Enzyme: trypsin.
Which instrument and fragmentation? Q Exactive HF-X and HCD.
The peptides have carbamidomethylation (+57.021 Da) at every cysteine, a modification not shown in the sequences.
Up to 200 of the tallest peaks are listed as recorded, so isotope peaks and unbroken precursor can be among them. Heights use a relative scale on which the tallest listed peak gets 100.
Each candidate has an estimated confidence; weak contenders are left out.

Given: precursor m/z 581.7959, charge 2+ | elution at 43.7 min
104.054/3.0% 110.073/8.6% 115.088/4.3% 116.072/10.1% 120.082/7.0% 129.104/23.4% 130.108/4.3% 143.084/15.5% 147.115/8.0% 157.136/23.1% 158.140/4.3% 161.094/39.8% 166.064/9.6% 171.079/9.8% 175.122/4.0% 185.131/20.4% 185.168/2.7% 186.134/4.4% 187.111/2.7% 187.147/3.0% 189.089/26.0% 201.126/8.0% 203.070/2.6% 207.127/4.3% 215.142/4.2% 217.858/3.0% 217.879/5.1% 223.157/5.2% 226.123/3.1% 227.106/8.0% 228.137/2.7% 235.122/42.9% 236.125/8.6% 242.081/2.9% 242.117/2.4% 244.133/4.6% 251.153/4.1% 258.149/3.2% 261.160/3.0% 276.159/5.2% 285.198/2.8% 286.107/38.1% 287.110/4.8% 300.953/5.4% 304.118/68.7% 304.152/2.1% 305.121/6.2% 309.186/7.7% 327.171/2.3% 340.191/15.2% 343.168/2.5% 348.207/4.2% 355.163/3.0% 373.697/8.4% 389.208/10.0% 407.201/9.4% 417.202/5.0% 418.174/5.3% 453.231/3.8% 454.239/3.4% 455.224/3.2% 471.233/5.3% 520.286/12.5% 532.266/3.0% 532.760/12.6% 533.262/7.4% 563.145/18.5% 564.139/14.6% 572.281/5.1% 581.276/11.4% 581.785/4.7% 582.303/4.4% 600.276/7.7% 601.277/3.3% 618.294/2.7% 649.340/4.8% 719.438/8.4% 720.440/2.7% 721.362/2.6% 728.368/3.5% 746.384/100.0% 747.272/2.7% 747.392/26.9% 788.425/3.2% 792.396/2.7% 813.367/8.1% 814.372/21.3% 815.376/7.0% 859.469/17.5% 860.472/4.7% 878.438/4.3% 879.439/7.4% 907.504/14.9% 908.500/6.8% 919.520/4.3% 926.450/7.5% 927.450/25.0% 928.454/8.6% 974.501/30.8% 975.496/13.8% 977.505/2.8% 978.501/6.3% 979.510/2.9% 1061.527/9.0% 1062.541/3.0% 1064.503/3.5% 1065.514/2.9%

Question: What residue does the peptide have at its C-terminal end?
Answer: Lysine, written K.

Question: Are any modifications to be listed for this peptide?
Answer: None to report.

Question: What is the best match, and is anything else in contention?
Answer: TSDLPELMEK (99%)

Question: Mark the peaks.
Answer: [(746.384, "y6"), (304.118, "b3"), (161.094, "a2"), (286.107, "b3-H2O"), (974.501, "y8"), (747.392, "y6 M+1"), (189.089, "b2"), (129.104, "y1-H2O"), (859.469, "y7"), (340.191, "internal LPE"), (975.496, "y8 M+1"), (520.286, "y4"), (389.208, "a4"), (171.079, "b2-H2O"), (407.201, "y3"), (1061.527, "y9"), (373.697, "y6^2"), (147.115, "y1"), (227.106, "internal PE"), (600.276, "internal PELME"), (305.121, "b3 M+1"), (471.233, "internal PELM"), (276.159, "y2"), (417.202, "b4"), (287.110, "b3-H2O M+1"), (860.472, "y7 M+1"), (130.108, "y1-H2O M+1"), (728.368, "y6-H2O"), (601.277, "internal PELME M+1"), (258.149, "y2-H2O"), (104.054, "immonium M"), (203.070, "internal SD")]